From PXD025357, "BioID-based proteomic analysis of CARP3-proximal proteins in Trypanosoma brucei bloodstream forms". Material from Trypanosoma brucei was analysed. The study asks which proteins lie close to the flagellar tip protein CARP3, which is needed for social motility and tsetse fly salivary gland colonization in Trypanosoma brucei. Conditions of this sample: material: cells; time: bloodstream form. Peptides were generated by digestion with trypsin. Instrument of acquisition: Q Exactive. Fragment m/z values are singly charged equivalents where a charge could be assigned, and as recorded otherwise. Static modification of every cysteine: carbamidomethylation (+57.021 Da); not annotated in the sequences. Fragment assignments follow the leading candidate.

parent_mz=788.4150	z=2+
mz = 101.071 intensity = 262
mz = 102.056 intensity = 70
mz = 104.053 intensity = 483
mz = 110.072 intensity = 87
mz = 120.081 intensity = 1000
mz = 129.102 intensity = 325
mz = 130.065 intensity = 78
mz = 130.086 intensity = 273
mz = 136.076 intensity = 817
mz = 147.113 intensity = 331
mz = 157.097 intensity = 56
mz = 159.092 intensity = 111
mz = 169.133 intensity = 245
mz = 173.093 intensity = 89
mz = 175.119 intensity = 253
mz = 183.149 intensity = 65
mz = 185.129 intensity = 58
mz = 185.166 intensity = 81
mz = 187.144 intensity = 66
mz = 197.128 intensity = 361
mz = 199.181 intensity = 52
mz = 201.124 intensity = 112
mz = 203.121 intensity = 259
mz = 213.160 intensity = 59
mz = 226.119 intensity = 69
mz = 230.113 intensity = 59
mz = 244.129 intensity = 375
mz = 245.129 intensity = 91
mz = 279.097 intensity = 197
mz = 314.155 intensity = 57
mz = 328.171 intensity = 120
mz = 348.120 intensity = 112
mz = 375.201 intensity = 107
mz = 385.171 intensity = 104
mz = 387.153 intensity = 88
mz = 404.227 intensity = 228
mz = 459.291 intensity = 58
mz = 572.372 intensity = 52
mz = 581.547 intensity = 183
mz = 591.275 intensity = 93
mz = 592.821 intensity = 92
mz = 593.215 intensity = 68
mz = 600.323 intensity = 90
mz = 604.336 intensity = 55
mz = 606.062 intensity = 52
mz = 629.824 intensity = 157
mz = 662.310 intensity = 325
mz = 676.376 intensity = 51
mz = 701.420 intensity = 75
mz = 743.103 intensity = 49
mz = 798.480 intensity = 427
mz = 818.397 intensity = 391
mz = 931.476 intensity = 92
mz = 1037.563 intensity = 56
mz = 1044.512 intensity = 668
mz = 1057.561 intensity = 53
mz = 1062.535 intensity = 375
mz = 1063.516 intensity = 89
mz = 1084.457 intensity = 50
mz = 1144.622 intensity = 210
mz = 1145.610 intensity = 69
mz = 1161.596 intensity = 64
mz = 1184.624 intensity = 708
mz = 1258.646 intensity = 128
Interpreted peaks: [(147.113, "y1 +K"), (375.201, "y5"), (591.275, "y7 +SE"), (662.310, "y8 +A"), (818.397, "y9 +K(fo)"), (931.476, "y10 +I"), (1062.535, "y11 +M"), (1161.596, "y12 +V"), (1258.646, "b12"), (629.824, "b12^2"), (129.102, "y1-H2O"), (130.086, "y1-NH3"), (244.129, "y3-NH3"), (1044.512, "y11-H2O"), (1184.624, "b11-NH3"), (169.133, "internal-PV-CO"), (197.128, "internal-PV"), (245.129, "internal-FP"), (328.171, "internal-PVM"), (102.056, "imm E"), (104.053, "imm M"), (120.081, "imm F")]
Interpretation: LGFPVMIK(fo)ASEGGGGK
Confidence in the match: 0.90
Runners-up: none found
Mass error: +1.8 ppm; Matched intensity: 57%; From protein: Acetyl-CoA carboxylase, putative (Tb08.10K10.720, Q57YR7); Residues: 211-226; Taxon: Trypanosoma brucei; Measured neutral mass: 1574.815 Da